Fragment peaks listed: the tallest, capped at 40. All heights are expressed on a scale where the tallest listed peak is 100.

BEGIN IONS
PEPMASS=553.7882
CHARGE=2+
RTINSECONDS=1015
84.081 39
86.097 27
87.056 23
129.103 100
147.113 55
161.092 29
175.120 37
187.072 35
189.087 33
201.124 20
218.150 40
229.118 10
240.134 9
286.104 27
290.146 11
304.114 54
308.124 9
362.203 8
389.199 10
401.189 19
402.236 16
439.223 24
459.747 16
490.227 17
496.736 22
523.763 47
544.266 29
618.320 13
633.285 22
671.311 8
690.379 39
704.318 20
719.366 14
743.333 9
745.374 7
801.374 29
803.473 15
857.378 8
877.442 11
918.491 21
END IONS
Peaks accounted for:
- imm K-NH3, 84.081
- imm L/I, 86.097
- y1-H2O, 129.103
- y1, 147.113
- a2, 161.092
- b2, 189.087
- b3-H2O, 286.104
- b3, 304.114
- y3, 362.203
- y7^2, 402.236
- y8^2, 459.747
- y6, 690.379
- b7, 745.374
- y8, 918.491
Likeliest peptide: STDIKEASQK 99%
PTMs: none; Molecular formula: C45H79N13O19; Intensity explained: 48%; Bond coverage: 5 of 9; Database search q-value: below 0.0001; Protein match: Structural maintenance of chromosomes protein 5 (Smc5, Q8CG46); Neutral mass: 1105.562 Da; Order not fixed by the main ion series: S1-T2, K5-A7, S8-Q9
Probable second peptide in the scan: ADAGKDANNPAENGDAK (3+, m/z 553.25): b2 187.072, y2 218.150, y6 633.285, y7 704.318, b8 743.333, y8 801.374, b9 857.378

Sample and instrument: The sample analysed here came from Mus musculus. Sample details: material: nuclear extract; extract: GFP-trap immunoprecipitate. Protease: trypsin. MS instrument: Q Exactive HF-X | fragmentation: HCD.